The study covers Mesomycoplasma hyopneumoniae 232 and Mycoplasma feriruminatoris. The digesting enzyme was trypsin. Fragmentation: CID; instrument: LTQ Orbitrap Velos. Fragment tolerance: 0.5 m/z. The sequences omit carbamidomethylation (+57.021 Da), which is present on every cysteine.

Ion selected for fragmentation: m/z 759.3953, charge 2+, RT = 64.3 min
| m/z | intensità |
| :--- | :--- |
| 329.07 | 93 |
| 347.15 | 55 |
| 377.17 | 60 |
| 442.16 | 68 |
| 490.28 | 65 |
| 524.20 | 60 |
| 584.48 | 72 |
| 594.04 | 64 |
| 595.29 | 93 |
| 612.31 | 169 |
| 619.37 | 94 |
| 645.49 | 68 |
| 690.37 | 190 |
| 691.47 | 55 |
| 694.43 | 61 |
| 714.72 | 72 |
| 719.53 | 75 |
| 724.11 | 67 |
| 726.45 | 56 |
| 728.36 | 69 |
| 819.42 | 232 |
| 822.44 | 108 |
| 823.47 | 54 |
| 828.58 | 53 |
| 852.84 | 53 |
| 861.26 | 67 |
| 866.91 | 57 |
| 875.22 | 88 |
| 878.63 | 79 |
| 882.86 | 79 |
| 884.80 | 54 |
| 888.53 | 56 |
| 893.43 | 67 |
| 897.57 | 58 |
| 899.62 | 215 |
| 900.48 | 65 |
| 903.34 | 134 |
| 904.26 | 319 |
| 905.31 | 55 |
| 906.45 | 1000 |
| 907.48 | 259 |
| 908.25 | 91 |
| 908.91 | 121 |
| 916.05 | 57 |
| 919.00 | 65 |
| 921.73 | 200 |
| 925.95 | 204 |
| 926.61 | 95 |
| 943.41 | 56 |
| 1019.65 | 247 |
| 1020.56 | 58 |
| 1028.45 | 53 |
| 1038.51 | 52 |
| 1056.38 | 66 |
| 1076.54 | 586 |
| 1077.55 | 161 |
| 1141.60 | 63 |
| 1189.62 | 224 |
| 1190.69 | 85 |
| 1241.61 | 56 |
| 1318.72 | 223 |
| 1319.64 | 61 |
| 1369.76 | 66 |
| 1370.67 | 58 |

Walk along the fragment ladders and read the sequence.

For precursor m/z 759.3953 and charge 2+: neutral mass 1516.776 Da.

y series (read from the C-terminus; start 19.018, water plus a proton):
y 377.17: +358.15 = a stretch that the mass alone does not identify
y 490.28: +113.11 = L/I
y 619.37: +129.09 = E
y 690.37: +71.00 = A
y 819.42: +129.05 = E
y 906.45: +87.03 = S
y 1019.65: +113.20 = L/I
y 1076.54: +56.89 = G
y 1189.62: +113.08 = L/I
y 1318.72: +129.10 = E
From the final y ion to the whole peptide (MH+): 199.06 = possibly A + K/Q (order not shown)

b ladder, starting at 1.007 for a proton, read from the N-terminus:
b 329.07: +328.06 = a stretch that the mass alone does not identify
b 442.16: +113.09 = L/I
b 612.31: +170.15 = possibly A + V, or G + L/I (order not shown)
b 1028.45: +416.14 = a stretch that the mass alone does not identify
b 1141.60: +113.15 = L/I
Delta (MH+ - H2O - last b): 358.17 = a stretch that the mass alone does not identify

That gives [gap 199.06]ELGLSEAEL[gap 358.15]; these steps do not settle the rest. L = Leu or Ile.

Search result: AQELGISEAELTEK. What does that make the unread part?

Gap 199.06 -> AQ (199.096)
Gap 358.15 -> TEK (358.185)
Its calculated mass is 1516.762 Da, and the precursor gives 1516.776.

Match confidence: 90%
Peaks accounted for:
m/z 377.17: y3
m/z 490.28: y4
m/z 619.37: y5
m/z 690.37: y6
m/z 819.42: y7
m/z 906.45: y8
m/z 1019.65: y9
m/z 1076.54: y10
m/z 1189.62: y11
m/z 1318.72: y12
m/z 329.07: b3
m/z 442.16: b4
m/z 612.31: b6
m/z 1028.45: b10
m/z 1141.60: b11
m/z 888.53: y8-H2O
m/z 595.29: b6-NH3
m/z 584.48: a6
m/z 691.47: y6 13C
m/z 907.48: y8 13C
m/z 1020.56: y9 13C
m/z 1077.55: y10 13C
m/z 1190.69: y11 13C
m/z 1319.64: y12 13C